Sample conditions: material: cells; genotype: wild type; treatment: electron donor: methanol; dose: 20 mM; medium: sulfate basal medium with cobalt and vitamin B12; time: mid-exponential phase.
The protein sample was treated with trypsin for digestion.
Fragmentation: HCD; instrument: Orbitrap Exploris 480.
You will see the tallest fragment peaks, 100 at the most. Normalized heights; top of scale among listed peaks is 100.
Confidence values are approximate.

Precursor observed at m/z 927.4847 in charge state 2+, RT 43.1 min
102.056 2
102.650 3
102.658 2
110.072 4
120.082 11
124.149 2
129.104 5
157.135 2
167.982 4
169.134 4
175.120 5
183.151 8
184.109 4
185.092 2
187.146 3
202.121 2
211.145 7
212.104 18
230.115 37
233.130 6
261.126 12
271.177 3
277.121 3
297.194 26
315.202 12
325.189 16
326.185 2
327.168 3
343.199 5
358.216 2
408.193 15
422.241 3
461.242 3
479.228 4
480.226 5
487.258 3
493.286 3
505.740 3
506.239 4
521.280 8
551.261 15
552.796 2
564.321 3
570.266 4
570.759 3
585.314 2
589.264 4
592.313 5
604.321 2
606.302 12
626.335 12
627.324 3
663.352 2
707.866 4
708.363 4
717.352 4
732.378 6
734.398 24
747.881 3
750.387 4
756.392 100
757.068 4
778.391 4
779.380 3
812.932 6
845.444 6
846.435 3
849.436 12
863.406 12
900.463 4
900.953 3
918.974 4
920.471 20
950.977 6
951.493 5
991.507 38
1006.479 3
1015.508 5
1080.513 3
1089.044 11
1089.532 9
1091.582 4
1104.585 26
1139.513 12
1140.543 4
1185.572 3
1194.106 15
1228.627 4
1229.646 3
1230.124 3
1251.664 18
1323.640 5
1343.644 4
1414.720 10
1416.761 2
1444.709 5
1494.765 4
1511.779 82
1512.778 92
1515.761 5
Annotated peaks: 175.120 y1; 606.302 y6; 734.398 y7; 849.436 y8; 920.471 y9; 991.507 y10; 1104.585 y11; 552.796 y11^2+; 1251.664 y12; 626.335 y12^2+; 1414.720 y13; 707.866 y13^2+; 1511.779 y14; 756.392 y14^2+; 812.932 y15^2+; 230.115 b3; 343.199 b4; 750.387 b7; 487.258 y10-18^2+; 1494.765 y14-17; 747.881 y14-17^2+; 212.104 b3-18; 325.189 b4-18; 422.241 b5-18; 585.314 b6-18; 732.378 b7-18; 202.121 a3; 315.202 a4; 918.974 prec-17^2+; 183.151 IP-28 internal; 211.145 IP internal; 233.130 PY-28 internal; 261.126 PY internal; 408.193 PYF internal; 521.280 IPYF internal; 592.313 PYFIA internal; 663.352 PYFIAA internal; 120.082 imm F; 708.363 y13^2+ M+1; 1512.778 y14 M+1
Putative peptide: AGTIPYFIAADKGGMVSR [99%]
Mods: none
Theoretical neutral mass: 1852.9506 Da
Error: +2.3 ppm
Protein match: Uncharacterized protein (C3Y92_01315, A0A4P6HLI5)
Location: 40-57
Neutral mass: 1852.955 Da
Order not fixed by the main ion series: A1-T3, G13-S17